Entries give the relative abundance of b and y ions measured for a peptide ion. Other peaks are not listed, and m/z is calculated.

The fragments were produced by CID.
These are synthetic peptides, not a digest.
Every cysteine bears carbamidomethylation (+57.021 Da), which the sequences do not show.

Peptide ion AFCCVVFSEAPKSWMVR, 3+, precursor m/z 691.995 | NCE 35
219.1128  27 [b2]
274.1874  4 [y2]
296.1572  6 [y4++]
379.1435  50 [b3]
405.2278  6 [y3]
452.2471  28 [y7++]
487.7657  89 [y8++]
539.1741  32 [b4]
552.2869  35 [y9++]
591.3072  23 [y4]
595.8030  46 [y10++]
638.2425  66 [b5]
669.3372  205 [y11++]
678.3392  23 [y5]
718.8714  146 [y12++]
737.3109  26 [b6]
742.3391  11 [b13++]
768.4056  106 [y13++]
806.4341  6 [y6]
835.3787  9 [b14++]
848.4209  560 [y14++]
884.3793  25 [b7]
900.8989  119 [b15++]
903.4869  19 [y7]
928.4362  999 [y15++]
950.4332  4 [b16++]
971.4114  16 [b8]
974.5240  10 [y8]
1001.9705  7 [y16++]
1100.4540  7 [b9]
1103.5667  3 [y9]
1171.4911  10 [b10]
1190.5986  1 [y10]
1268.5438  3 [b11]

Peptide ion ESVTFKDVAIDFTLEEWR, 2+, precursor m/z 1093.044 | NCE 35
361.1983  121 [y2]
417.1980  25 [b4]
489.2505  32 [b9++]
490.2408  139 [y3]
564.2664  56 [b5]
603.3060  27 [b11++]
619.2834  197 [y4]
640.3195  18 [y10++]
689.8537  3 [y11++]
692.3614  65 [b6]
727.3641  38 [b13++]
732.3675  148 [y5]
747.3672  30 [y12++]
807.3883  171 [b7]
811.4147  123 [y13++]
833.4152  344 [y6]
848.4274  80 [b15++]
884.9489  91 [y14++]
906.4567  264 [b8]
935.4727  144 [y15++]
977.4938  212 [b9]
980.4836  999 [y7]
1005.9884  49 [b17++]
1028.5229  420 [y17++]
1095.5105  54 [y8]
1205.6049  267 [b11]
1208.5946  493 [y9]
1279.6317  885 [y10]
1352.6732  70 [b12]
1378.7002  430 [y11]
1453.7209  31 [b13]
1493.7271  678 [y12]
1566.8051  38 [b14]
1621.8220  241 [y13]
1695.8475  73 [b15]
1768.8905  71 [y14]
1824.8901  34 [b16]
1869.9381  23 [y15]

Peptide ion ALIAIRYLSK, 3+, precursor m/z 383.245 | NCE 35
147.1128  2 [y1]
174.1181  4 [y3++]
185.1284  140 [b2]
234.1448  3 [y2]
298.2125  29 [b3]
319.7210  11 [b6++]
333.7003  5 [y5++]
347.2289  6 [y3]
369.2496  12 [b4]
390.2423  30 [y6++]
401.2527  21 [b7++]
425.7609  170 [y7++]
457.7947  1 [b8++]
482.3029  999 [y8++]
482.3337  999 [b5]
501.3108  1 [b9++]
510.2922  11 [y4]
538.8450  113 [y9++]
638.4348  1 [b6]
666.3933  1 [y5]
779.4774  1 [y6]
801.4981  1 [b7]
963.5986  1 [y8]

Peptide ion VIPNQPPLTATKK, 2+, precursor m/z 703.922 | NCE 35
213.1598  2 [b2]
275.2078  2 [y2]
310.2125  3 [b3]
331.2158  2 [y6++]
376.2554  3 [y3]
379.7422  1 [y7++]
424.2554  2 [b4]
428.2686  1 [y8++]
447.2926  2 [y4]
492.2979  4 [y9++]
548.3402  6 [y5]
549.3193  6 [y10++]
552.3140  14 [b5]
597.8457  999 [y11++]
649.3668  2 [b6]
654.3877  8 [y12++]
661.4243  2 [y6]
746.4196  4 [b7]
758.4771  5 [y7]
855.5298  89 [y8]
859.5036  2 [b8]
960.5513  1 [b9]
983.5884  12 [y9]
1031.5884  2 [b10]
1097.6313  3 [y10]
1132.6361  7 [b11]
1194.6841  27 [y11]
1260.7311  11 [b12]

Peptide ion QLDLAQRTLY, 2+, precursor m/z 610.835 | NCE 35
182.0812  51 [y1]
242.1499  48 [b2]
295.1652  65 [y2]
357.1768  55 [b3]
396.2129  22 [y3]
413.2325  29 [b7++]
432.7505  39 [y7++]
463.7563  300 [b8++]
470.2609  56 [b4]
490.2640  12 [y8++]
520.2984  999 [b9++]
541.2980  61 [b5]
552.3140  199 [y4]
669.3566  48 [b6]
680.3726  238 [y5]
751.4097  250 [y6]
825.4577  60 [b7]
864.4938  86 [y7]
926.5054  118 [b8]
979.5208  181 [y8]
1039.5895  66 [b9]
1092.6047  5 [y9]

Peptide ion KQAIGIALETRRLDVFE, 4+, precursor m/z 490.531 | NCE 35
148.0604  281 [y1]
221.1446  10 [b4++]
249.6554  4 [b5++]
257.1608  9 [b2]
295.1288  113 [y2]
306.1974  96 [b6++]
312.1750  8 [y7+++]
328.1979  114 [b3]
341.7159  110 [b7++]
345.8576  6 [y8+++]
388.8718  14 [y9+++]
398.2580  60 [b8++]
426.5665  164 [y10+++]
441.2820  156 [b4]
446.6053  128 [b12+++]
450.2455  339 [y11+++]
467.7589  55 [y7++]
484.2999  29 [b13+++]
487.9402  1 [y12+++]
498.3035  256 [b5]
506.9473  36 [y13+++]
509.2242  37 [y4]
513.3031  10 [b10++]
518.2827  74 [y8++]
522.6423  63 [b14+++]
544.6420  38 [y14+++]
568.3210  34 [y15+++]
582.8040  158 [y9++]
591.3537  16 [b11++]
611.3875  348 [b6]
622.3083  30 [y5]
639.3461  527 [y10++]
669.4042  53 [b12++]
674.8646  999 [y11++]
682.4246  87 [b7]
731.4066  36 [y12++]
759.9174  163 [y13++]
778.4094  9 [y6]
783.4597  7 [b14++]
816.4594  13 [y14++]
916.0073  1 [y16++]
924.5513  3 [b9]
934.5105  1 [y7]

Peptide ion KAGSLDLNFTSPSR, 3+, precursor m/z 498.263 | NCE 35
175.1190  12 [y1]
180.1055  33 [y3++]
200.1394  12 [b2]
223.6215  70 [y4++]
229.1421  12 [b5++]
257.1608  5 [b3]
262.1510  49 [y2]
274.1454  92 [y5++]
286.6556  10 [b6++]
343.1976  36 [b7++]
344.1928  17 [b4]
347.6796  193 [y6++]
359.2037  391 [y3]
400.2191  126 [b8++]
404.7010  106 [y7++]
446.2358  870 [y4]
457.2769  33 [b5]
461.2431  59 [y8++]
473.7533  900 [b9++]
518.7565  6 [y9++]
524.2771  376 [b10++]
547.2834  999 [y5]
567.7931  226 [b11++]
572.3038  138 [b6]
575.2986  4 [y10++]
616.3195  27 [b12++]
659.8355  20 [b13++]
682.8439  26 [y13++]
685.3879  123 [b7]
694.3519  205 [y6]
799.4308  231 [b8]
808.3948  32 [y7]
921.4789  4 [y8]
946.4993  82 [b9]
1036.5059  2 [y9]
1047.5470  24 [b10]
1134.5790  8 [b11]